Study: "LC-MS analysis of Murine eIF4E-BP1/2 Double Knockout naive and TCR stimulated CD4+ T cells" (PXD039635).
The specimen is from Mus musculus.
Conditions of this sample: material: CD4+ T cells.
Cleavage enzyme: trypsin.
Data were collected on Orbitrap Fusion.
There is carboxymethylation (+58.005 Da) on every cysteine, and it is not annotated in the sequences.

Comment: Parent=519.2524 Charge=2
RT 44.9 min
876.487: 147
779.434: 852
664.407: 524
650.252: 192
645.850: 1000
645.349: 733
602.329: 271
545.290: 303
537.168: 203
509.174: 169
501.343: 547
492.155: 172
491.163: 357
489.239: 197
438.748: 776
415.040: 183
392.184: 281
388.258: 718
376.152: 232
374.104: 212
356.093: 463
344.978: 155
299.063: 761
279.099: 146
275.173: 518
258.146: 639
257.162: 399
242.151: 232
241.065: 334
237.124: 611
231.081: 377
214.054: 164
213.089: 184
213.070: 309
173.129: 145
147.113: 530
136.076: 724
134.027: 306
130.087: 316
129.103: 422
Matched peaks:
ion	m/z
y1+ +K	147.113
y2+ +Q	275.173
y3+ +I	388.258
y4+ +I	501.343
y5+ +Y	664.407
y6+ +D	779.434
y7+ +P	876.487
y7++	438.748
b3+ +CPD	374.104
b4+ +Y	537.168
b5+ +I	650.252
y1-H2O+	129.103
y1-NH3+	130.087
y2-H2O+	257.162
y2-NH3+	258.146
b2-H2O+	241.065
b3-H2O+	356.093
a1+	134.027
a2+	231.081
a4+	509.174
PD internal	213.089
IQ internal	242.151
DY internal	279.099
PDY internal	376.152
DYI internal	392.184
PDYI internal	489.239
imm(Y)	136.076
Candidate: CPDYIIQK
Reliability: confident
Mods: only the fixed ones
Precursor error: +0.3 ppm